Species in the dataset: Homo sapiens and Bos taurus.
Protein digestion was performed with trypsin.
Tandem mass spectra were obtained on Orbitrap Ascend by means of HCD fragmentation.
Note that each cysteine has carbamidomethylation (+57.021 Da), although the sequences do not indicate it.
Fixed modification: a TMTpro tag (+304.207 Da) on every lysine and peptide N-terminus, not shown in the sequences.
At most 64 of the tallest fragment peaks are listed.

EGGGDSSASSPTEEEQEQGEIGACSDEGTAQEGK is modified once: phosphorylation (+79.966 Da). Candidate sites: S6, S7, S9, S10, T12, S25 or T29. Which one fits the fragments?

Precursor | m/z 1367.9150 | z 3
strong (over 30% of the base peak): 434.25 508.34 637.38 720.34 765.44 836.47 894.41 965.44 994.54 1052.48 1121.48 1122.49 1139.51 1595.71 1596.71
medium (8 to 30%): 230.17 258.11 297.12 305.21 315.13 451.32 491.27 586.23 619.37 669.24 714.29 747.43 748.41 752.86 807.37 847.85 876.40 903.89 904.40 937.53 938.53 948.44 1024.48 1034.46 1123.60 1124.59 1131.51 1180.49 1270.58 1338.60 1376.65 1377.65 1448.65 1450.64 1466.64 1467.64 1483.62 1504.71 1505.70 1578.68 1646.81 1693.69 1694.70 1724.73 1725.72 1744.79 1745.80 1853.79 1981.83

Site: S25. Peptide: EGGGDSSASSPTEEEQEQGEIGACS[Phospho]DEGTAQEGK. For y6 at 937.53 and y7 at 994.54, S25 gives a match and placement on T29 gives none. There is a fit between b13 at 1466.64, y13 at 1693.69 and b15 at 1724.73 and S25, and none between b13 at 1466.64, y13 at 1693.69 and b15 at 1724.73 and T12. Localization to S25 is in line with b10 at 1139.51, b13 at 1466.64 and b15 at 1724.73; localization to S10 is not.

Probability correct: 0.99
Identified fragments:
* 451.32 = y1
* 508.34 = y2
* 637.38 = y3
* 765.44 = y4
* 836.47 = y5
* 937.53 = y6
* 994.54 = y7
* 1693.69 = y13
* 903.89 = y14(2+)
* 434.25 = b1
* 491.27 = b2
* 720.34 = b5
* 807.37 = b6
* 894.41 = b7
* 965.44 = b8
* 1052.48 = b9
* 1139.51 = b10
* 1466.64 = b13
* 1724.73 = b15
* 1981.83 = b17
* 619.37 = y3-18
* 747.43 = y4-18
* 748.41 = y4-17
* 1180.49 = y19-18(2+)
* 876.40 = b7-18
* 1034.46 = b9-18
* 1121.48 = b10-18
* 1448.65 = b13-18
* 1024.48 = a9
* 258.11 = int EQ
* 297.12 = int EQG-18
* 315.13 = int EQG
* 586.23 = int PTEEE
* 714.29 = int PTEEEQ
* 305.21 = whole tag
* 904.40 = y14(2+) M+1
* 1122.49 = b10-18 M+1
* 1467.64 = b13 M+1
* 1694.70 = y13 M+1
* 1725.72 = b15 M+1